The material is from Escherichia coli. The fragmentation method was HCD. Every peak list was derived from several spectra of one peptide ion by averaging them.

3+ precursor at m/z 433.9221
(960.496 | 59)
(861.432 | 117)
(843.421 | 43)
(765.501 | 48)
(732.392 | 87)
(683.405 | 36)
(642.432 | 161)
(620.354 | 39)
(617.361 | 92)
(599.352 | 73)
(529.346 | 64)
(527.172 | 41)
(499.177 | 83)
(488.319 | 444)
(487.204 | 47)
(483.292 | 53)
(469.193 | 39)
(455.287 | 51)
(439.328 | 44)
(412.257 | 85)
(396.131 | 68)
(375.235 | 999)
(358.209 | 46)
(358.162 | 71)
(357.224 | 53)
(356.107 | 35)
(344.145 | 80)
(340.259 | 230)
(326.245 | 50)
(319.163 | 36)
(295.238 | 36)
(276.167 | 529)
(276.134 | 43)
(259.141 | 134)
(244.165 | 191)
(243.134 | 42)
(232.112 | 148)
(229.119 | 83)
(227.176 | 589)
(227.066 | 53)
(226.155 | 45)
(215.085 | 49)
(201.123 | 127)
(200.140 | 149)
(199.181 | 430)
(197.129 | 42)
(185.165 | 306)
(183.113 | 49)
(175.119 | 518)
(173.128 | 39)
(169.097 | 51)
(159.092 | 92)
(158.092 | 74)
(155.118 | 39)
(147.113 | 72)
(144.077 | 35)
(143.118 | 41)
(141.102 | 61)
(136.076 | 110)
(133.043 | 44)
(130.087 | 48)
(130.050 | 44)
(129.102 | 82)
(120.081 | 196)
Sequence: ILIVEDELVTR, high
PTMs: none | Formula: C58H102N14O19 | Bond coverage: 9 of 10 | Source protein: Aerobic respiration control protein ArcA (arcA, P0A9Q1) | Residues: 6-16
Identified fragments: 158.09 -> y1-NH3; 173.13 -> int. VT-CO; 175.12 -> y1; 183.11 -> int. VT-H2O; 199.18 -> a2; 201.12 -> int. VT; 227.18 -> b2; 229.12 -> int. VE; 243.13 -> int. EL; 259.14 -> y2-NH3; 276.17 -> y2; 326.25 -> int. LIV; 340.26 -> b3; 344.15 -> int. VED; 357.22 -> y3-H2O; 358.16 -> int. DEL; 358.21 -> y3-NH3; 375.24 -> y3; 439.33 -> b4; 455.29 -> int. LIVE; 487.20 -> int. EDEL; 488.32 -> y4; 599.35 -> y5-H2O; 617.36 -> y5; 732.39 -> y6; 843.42 -> y7-H2O; 861.43 -> y7; 960.50 -> y8